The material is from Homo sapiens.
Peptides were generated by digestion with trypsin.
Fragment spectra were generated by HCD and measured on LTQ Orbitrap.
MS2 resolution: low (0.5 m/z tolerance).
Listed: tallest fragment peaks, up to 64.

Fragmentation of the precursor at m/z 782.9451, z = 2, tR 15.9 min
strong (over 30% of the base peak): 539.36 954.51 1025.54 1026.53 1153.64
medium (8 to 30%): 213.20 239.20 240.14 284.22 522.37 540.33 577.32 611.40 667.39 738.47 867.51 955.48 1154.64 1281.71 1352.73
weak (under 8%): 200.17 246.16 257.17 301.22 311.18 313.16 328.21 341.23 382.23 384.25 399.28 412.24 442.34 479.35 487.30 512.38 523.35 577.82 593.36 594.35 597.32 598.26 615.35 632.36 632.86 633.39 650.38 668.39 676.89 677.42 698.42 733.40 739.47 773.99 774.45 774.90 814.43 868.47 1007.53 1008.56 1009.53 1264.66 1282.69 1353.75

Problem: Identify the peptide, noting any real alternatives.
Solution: VLAQKASEAQPPVAR
Conf.: 0.99
Other possibilities: n/a

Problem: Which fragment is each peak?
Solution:
246.16  y2
442.34  y4
539.36  y5
667.39  y6
738.47  y7
867.51  y8
954.51  y9
1025.54  y10
1153.64  y11
577.32  y11^2+
1281.71  y12
1352.73  y13
676.89  y13^2+
733.40  y14^2+
213.20  b2
284.22  b3
412.24  b4
540.33  b5
611.40  b6
698.42  b7
328.21  y3-NH3
650.38  y6-NH3
1007.53  y10-H2O
1264.66  y12-NH3
522.37  b5-H2O
593.36  b6-H2O
384.25  a4
512.38  a5
773.99  p-H2O^2+
668.39  y6 isotope
739.47  y7 isotope
868.47  y8 isotope
955.48  y9 isotope
1154.64  y11 isotope
1282.69  y12 isotope
1353.75  y13 isotope

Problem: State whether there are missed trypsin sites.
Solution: missed=1; after K5.

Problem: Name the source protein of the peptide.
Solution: Treacle protein (TCOF1, Q13428), residues 1079 to 1093.

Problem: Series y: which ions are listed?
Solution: y2, y4, y5, y6, y7, y8, y9, y10, y11, y12, y13 and y14.

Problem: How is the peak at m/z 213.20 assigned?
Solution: m/z 213.20 represents b2, namely the first 2 residues (VL), charge 1+.